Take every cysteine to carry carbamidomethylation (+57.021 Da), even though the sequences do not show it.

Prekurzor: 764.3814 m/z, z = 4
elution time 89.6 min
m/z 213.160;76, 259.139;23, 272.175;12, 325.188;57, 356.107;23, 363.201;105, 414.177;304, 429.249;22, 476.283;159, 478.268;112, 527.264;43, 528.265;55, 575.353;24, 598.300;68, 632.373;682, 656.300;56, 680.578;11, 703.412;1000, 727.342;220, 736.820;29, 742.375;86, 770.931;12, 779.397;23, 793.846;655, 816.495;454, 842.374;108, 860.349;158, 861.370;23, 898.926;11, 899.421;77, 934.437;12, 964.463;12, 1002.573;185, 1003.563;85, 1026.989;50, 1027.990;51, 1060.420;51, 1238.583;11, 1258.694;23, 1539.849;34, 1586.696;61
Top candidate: FEHIAEPGCHFFNPLAGQWLAGVLSTR [very high]
Modifications: only the fixed ones | Chemical formula: C141H204N38O37S | Calculated mass: 3053.4970 Da | Backbone bonds with an ion: 16 of 26 | Protein match: Hypersensitive-induced response protein 4 (HIR4, Q9FHM7) | Protein positions: 26-52 | Taxon: Arabidopsis thaliana | Neutral mass: 3053.496 Da | Stretches of unproven order: F1-H3, P7-F12, G17-Q18, S25-R27
Ion assignments: 213.160 [internal VL], 259.139 [y2-NH3], 325.188 [internal NPL], 363.201 [y3], 414.177 [b3], 476.283 [y4], 527.264 [b4], 575.353 [y5], 598.300 [b5], 632.373 [y6], 703.412 [y7], 727.342 [b6], 736.820 [b12^2+], 793.846 [b13^2+], 816.495 [y8], 842.374 [b14^2+], 898.926 [b15^2+], 934.437 [b16^2+], 1002.573 [y9], 1258.694 [y12], 1586.696 [b13]

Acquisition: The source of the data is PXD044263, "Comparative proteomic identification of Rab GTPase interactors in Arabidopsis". Sample organism: Arabidopsis thaliana. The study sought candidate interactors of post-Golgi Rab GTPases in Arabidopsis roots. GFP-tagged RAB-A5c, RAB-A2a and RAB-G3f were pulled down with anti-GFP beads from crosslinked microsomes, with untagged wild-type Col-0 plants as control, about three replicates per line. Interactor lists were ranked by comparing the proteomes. Experimental condition: strain: Col-0; material: roots; treatment: naphthyl acetic acid; dose: 5 µM; time: 3 days after treatment (17 days growth); medium: 0.3x Murashige and Skoog, 1% sucrose, liquid; extract: anti-GFP co-immunoprecipitation of crosslinked microsomes. The sample was digested using trypsin. The data come from Q Exactive.